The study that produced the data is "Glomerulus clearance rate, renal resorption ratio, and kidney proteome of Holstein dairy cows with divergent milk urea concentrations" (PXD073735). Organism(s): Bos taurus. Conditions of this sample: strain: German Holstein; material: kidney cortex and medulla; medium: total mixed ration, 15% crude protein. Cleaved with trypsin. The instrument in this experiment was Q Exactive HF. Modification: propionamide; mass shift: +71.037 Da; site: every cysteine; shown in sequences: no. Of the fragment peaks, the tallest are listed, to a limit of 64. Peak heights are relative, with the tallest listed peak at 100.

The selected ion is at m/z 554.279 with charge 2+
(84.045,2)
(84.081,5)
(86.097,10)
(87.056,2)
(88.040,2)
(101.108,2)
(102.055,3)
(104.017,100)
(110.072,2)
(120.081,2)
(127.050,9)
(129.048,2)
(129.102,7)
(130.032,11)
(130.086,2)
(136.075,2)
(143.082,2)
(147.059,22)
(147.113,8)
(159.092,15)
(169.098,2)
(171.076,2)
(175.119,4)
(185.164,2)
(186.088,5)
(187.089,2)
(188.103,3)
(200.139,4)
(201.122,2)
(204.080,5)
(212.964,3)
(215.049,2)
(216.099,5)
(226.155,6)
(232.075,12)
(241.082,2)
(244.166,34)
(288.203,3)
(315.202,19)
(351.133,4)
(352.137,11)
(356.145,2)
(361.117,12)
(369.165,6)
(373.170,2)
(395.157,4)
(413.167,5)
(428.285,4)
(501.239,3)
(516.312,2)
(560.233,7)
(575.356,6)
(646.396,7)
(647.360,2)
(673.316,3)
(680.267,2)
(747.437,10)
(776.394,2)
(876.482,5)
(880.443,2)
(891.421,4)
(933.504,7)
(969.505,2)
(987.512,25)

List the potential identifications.
1) CGETAFIAPK, 99%

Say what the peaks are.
{"y1": 147.113, "y2": 244.166, "y3": 315.202, "y4": 428.285, "y5": 575.356, "y6": 646.396, "y7": 747.437, "y8": 876.482, "y9": 933.504, "b2": 232.075, "b3": 361.117, "b6": 680.267, "y1-H2O": 129.102, "y1-NH3": 130.086, "y2-H2O": 226.155, "a1": 147.059, "a2": 204.080, "imm. E-H2O": 84.045, "imm. K-NH3": 84.081, "imm. L/I": 86.097, "imm. K": 101.108, "imm. E": 102.055, "imm. F": 120.081}

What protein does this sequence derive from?
Phosphoribosylaminoimidazole carboxylase (PAICS, F1MN04), residues 563 to 572.

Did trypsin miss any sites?
No site was missed.

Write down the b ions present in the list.
b2, b3 and b6.